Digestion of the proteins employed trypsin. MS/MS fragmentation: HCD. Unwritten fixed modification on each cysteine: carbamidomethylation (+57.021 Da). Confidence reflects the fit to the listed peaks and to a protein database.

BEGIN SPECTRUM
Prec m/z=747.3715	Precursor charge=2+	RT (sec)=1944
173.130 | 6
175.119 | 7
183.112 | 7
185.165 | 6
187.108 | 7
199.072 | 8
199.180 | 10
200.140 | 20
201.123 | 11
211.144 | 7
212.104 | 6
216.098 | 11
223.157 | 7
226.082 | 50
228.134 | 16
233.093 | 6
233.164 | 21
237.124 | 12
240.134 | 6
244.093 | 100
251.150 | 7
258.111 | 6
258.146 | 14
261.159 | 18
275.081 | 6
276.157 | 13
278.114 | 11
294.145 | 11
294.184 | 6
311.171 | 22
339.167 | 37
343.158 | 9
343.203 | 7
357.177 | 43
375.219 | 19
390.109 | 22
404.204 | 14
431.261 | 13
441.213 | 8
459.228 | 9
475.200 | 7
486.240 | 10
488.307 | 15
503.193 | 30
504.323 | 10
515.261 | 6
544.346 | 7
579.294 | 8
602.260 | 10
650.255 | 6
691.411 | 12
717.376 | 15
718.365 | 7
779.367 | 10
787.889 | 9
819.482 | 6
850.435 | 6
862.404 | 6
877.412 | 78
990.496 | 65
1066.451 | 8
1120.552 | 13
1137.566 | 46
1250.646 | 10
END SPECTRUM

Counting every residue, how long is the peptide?
Residues: 12.

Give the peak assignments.
y_2 276.157, y_3 375.219, y_4 488.307, y_6 717.376, y_7 877.412, y_8 990.496, y_9 1137.566, y_10 1250.646, b_2 244.093, b_3 357.177, y_2-H2O 258.146, y_9-NH3 1120.552, b_2-H2O 226.082, b_3-H2O 339.167, b_4-H2O 486.240, a_2 216.098, int(NL-CO) 200.140, int(NL) 228.134, int(LF-CO) 233.164, int(LF) 261.159, int(CN) 275.081, int(CND) 390.109, int(ICND) 503.193

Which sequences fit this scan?
#1 ENLFICNDLVEK - almost certain

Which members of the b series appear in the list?
b2 and b3.